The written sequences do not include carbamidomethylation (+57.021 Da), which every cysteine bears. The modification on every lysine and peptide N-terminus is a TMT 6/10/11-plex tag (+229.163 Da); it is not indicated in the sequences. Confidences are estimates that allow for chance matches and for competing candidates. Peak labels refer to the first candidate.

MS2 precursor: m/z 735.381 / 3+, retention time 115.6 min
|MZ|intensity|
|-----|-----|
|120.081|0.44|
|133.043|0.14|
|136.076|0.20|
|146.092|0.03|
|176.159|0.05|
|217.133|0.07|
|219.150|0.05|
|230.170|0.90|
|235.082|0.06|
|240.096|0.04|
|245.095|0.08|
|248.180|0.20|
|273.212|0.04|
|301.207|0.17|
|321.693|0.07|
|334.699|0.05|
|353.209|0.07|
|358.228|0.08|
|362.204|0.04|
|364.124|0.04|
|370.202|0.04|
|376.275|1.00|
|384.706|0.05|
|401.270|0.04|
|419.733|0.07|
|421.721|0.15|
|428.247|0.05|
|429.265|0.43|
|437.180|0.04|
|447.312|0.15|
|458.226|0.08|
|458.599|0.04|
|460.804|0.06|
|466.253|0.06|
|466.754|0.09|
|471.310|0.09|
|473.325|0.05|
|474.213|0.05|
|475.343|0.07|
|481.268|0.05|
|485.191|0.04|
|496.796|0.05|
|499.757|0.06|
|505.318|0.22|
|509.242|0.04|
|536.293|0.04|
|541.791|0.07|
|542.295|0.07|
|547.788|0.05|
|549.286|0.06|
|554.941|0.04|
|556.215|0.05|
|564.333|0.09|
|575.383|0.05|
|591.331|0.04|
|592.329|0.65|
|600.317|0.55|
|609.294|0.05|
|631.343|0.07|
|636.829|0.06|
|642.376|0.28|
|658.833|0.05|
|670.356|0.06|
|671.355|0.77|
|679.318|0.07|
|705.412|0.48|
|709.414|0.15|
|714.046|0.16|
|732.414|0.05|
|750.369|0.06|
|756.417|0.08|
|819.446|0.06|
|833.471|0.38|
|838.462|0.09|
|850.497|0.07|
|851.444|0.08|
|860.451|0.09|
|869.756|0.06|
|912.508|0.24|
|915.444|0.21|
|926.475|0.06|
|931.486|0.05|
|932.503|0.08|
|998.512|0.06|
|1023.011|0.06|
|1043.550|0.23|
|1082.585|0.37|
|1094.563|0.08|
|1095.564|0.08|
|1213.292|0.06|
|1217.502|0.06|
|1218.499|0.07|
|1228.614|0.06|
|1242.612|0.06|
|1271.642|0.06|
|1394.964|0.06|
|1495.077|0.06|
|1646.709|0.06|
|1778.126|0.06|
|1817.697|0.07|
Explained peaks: y1 +K 376.275, y2 +E 505.318, y3 +H 642.376, y3^2 321.693, y4 +N 756.417, y5^2 +V 428.247, y6 +G 912.508, y7 +M 1043.550, b4 600.317, b5 +A 671.355, b7 +PM(+15.99) 915.444, y4-NH3^2 370.202, y5-NH3 838.462, y5-NH3^2 419.733, y9-NH3^2 636.829, b7-CH4SO 851.444, b8-CH4SO 998.512, b10-CH4SO 1228.614, parent-CH4SO^3 714.046, F immonium 120.081, cleaved tag 230.170
Ranking: {"PSADAPM(+15.99)FVMGVNHEK": "98%"}
PTMs: oxidation on M7
Formula: C91[13C]8H156N22[15N]2O28S2
Bond coverage: 10 of 15
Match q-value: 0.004
Protein match: Glyceraldehyde-3-phosphate dehydrogenase (GAPDH, P04406)
Residues: 124-139
Observed mass: 2203.121 Da

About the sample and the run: The origin of the sample is Homo sapiens. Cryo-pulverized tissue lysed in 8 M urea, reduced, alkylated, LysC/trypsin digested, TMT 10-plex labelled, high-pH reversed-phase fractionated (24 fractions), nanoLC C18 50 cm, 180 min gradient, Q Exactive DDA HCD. Recorded for this sample: material: lung tissue; clinical group: never-smoker lung adenocarcinoma without EGFR or ALK alteration; extract: tryptic peptides, high-pH reversed-phase fraction, global proteome; fraction: 12. enzyme=trypsin. Precursors were fragmented using HCD; instrument: Q Exactive.